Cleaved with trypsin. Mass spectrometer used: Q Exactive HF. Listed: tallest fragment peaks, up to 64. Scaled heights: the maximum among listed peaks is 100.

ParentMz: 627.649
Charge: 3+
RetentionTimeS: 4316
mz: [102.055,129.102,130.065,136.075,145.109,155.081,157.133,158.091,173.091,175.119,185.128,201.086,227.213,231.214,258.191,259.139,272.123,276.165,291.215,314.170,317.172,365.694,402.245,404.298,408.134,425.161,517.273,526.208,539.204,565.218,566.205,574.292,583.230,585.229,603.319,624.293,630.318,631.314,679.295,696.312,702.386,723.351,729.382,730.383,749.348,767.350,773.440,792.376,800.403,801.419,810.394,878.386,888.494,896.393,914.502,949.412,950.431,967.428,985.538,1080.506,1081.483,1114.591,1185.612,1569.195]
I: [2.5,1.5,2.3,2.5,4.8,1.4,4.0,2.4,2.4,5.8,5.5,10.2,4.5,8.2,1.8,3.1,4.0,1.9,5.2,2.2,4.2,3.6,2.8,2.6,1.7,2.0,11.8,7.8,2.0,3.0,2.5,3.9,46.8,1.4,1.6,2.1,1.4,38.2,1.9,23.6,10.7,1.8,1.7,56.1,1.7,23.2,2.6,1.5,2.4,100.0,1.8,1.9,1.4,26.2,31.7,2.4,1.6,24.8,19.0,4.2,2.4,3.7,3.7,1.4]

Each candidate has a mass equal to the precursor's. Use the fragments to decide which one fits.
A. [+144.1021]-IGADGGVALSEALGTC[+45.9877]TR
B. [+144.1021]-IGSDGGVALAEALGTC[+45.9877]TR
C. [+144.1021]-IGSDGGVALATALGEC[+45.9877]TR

B

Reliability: firm
What each peak is:
102.055: Imm-E
145.109: tag ion
157.133: internal AL-CO
158.091: y1-NH3
173.091: internal AE-CO
175.119: y1
185.128: internal AL
201.086: internal AE
258.191: b1
259.139: y2-NH3
272.123: internal AEA
276.165: y2
314.170: internal LAE
402.245: b3
408.134: y3-NH3
425.161: y3
517.273: b4
526.208: y4
565.218: y5-H2O
566.205: y5-NH3
574.292: b5
583.230: y5
603.319: a6
631.314: b6
696.312: y6
702.386: a7
730.383: b7
767.350: y7
801.419: b8
878.386: y8-H2O
896.393: y8
914.502: b9
949.412: y9-H2O
967.428: y9
985.538: b10
1080.506: y10
1114.591: b11
1185.612: b12